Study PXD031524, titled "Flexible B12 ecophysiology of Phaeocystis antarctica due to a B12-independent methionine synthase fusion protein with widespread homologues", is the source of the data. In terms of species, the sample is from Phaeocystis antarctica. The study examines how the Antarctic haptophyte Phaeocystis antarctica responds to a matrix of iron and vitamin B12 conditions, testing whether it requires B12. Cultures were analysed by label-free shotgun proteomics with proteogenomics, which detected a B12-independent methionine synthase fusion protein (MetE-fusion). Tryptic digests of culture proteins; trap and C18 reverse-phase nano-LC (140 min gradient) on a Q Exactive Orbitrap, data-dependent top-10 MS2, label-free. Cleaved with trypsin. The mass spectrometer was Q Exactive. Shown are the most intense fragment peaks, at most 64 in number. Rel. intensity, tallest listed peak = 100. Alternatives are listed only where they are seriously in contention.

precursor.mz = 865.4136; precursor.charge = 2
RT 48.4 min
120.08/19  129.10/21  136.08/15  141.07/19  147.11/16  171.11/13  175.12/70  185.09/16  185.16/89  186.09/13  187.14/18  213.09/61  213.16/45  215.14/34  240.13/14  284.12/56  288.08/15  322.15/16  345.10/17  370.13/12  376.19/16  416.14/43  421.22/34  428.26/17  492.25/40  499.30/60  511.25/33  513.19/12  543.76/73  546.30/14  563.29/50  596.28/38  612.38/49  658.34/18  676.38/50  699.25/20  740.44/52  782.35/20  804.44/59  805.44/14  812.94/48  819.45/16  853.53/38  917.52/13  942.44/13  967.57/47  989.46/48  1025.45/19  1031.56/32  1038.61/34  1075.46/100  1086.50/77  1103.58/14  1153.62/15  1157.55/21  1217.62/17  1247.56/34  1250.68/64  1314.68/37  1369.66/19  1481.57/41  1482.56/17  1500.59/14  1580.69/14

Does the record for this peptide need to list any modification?
Affirmative: oxidation on M16.

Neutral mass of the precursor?
The calculation (m/z − 1.00728) × 2 returns 1728.813 Da.

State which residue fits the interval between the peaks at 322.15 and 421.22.
The observed gap, 99.07, agrees with the residue mass of valine (V), 99.07.

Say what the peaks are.
175.12 is y1; 186.09 is b3; 284.12 is int. PDA; 288.08 is int. GDD; 322.15 is y2; 345.10 is int. GGDD; 416.14 is b5; 421.22 is y3; 428.26 is y4-CH4SO; 492.25 is y4; 499.30 is y5-CH4SO; 511.25 is int. PDANL; 513.19 is b6; 563.29 is y5; 612.38 is y6-CH4SO; 676.38 is y6; 699.25 is b8; 740.44 is y7-CH4SO; 804.44 is y7; 917.52 is y8; 967.57 is y9-CH4SO; 1031.56 is y9; 1153.62 is y11-CH4SO; 1217.62 is y11; 1250.68 is y12-CH4SO; 1314.68 is y12

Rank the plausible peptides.
AGGDDPDANLQLAAVM[Oxidation]R
Estimated confidence: very high
Next best: nothing close